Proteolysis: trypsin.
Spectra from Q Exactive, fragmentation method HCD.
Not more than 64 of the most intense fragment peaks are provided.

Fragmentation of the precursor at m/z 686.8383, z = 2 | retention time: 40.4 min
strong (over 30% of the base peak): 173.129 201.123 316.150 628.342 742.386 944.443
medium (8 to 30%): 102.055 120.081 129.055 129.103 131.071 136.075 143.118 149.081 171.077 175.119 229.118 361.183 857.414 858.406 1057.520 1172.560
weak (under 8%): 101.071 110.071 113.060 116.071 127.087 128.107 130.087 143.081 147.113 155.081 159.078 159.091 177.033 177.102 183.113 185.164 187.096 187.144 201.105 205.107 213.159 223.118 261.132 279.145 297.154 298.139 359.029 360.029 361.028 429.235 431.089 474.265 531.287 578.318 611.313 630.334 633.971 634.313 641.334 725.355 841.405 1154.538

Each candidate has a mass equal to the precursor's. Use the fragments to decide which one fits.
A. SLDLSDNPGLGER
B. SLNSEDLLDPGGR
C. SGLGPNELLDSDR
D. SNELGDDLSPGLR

Which one? A, SLDLSDNPGLGER.

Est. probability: 99%
Fragment ions: 102.055 [immonium E], 127.087 [internal PG-CO], 155.081 [internal PG], 173.129 [a2], 175.119 [y1], 183.113 [b2-H2O], 201.123 [b2], 229.118 [internal LD], 298.139 [b3-H2O], 316.150 [b3], 361.183 [y3], 429.235 [b4], 474.265 [y4], 531.287 [y5], 611.313 [y6-NH3], 628.342 [y6], 634.313 [y12-H2O++], 725.355 [y7-NH3], 742.386 [y7], 857.414 [y8], 944.443 [y9], 1057.520 [y10], 1154.538 [y11-H2O], 1172.560 [y11]